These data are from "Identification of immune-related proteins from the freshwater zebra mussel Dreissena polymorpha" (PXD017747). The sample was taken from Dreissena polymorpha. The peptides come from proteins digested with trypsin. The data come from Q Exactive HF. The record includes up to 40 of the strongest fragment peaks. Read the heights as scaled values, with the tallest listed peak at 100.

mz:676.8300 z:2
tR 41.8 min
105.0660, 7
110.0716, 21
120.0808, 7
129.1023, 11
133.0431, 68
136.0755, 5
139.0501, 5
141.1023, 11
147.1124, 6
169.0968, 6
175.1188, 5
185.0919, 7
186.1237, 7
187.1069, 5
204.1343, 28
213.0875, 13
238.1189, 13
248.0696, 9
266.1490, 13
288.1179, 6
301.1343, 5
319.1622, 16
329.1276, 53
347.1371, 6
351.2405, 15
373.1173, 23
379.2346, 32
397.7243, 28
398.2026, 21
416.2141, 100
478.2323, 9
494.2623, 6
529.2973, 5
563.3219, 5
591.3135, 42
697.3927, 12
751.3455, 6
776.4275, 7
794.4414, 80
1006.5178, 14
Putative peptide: VSC(cam)PDPPAIPN(deam)GK
ID confidence: 99%
Mass error: +0.9 ppm; Matched intensity: 84%; Protein match: Sushi, von Willebrand factor type A, EGF and pentraxin domain-containing protein 1 (DPMN_082738, A0A9D3Y9T2); Position in protein: 2726-2738; Species: Dreissena polymorpha; Order not shown by the fragments: V1-S2, P4-D5, P7-A8
Ion assignments: 416.2141: y4; 794.4414: y8; 133.0431: Imm-C(cam); 329.1276: b3-18; 591.3135: int. PDPPAI; 379.2346: int. PPAI; 397.7243: y8^2; 204.1343: y2; 373.1173: int. C(cam)PD; 398.2026: y4-18; 319.1622: y3; 1006.5178: y10; 266.1490: int. PPA; 213.0875: int. PD; 697.3927: y7; 129.1023: y1-18; 478.2323: int. PDPPA; 248.0696: int. SC(cam); 186.1237: y2-18; 185.0919: int. PD-28; 347.1371: b3; 494.2623: int. PAIPN(deam); 169.0968: b2-18; 147.1124: y1; 529.2973: y5; 187.1069: b2